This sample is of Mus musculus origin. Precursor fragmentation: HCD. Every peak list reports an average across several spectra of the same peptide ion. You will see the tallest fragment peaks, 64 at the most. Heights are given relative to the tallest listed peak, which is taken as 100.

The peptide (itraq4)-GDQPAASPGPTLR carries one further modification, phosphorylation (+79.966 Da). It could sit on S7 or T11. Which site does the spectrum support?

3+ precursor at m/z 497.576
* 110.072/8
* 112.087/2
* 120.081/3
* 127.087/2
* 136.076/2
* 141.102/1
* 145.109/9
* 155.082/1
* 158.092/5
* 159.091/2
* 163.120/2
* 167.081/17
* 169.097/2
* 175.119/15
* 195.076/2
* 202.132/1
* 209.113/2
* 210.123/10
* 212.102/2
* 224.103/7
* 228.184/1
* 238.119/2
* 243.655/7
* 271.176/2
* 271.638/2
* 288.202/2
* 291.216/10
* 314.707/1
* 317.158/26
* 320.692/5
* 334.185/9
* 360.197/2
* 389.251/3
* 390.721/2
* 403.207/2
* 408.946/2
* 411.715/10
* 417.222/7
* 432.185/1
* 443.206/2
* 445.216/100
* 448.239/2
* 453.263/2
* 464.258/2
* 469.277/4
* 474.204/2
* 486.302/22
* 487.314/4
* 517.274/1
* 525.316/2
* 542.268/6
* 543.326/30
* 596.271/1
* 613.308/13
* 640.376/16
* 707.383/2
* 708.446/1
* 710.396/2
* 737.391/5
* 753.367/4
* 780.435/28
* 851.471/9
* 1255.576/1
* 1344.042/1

The site is S7: (itraq4)-GDQPAAS(ph)PGPTLR. y4 at 486.302, y5 at 543.326 and y6 at 640.376 can be matched with the modification on S7, but not with it on T11.

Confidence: 99%
Peaks accounted for:
445.216 → b3
543.326 → y5
780.435 → y8-98
317.158 → b2
486.302 → y4
640.376 → y6
175.119 → y1
613.308 → b5
145.109 → whole tag
851.471 → y9-98
417.222 → a3
243.655 → y4^2+
542.268 → b4
320.692 → y6^2+
158.092 → y1-17
469.277 → y4-17
753.367 → b7-98
487.314 → y4 iso1
389.251 → y3
390.721 → y8-98^2+
127.087 → internal PG-28
112.087 → R-17 immonium
525.316 → y5-18
169.097 → internal PA
271.176 → y2-17
288.202 → y2
141.102 → internal PA-28
155.082 → internal PG
596.271 → b5-17
202.132 → b1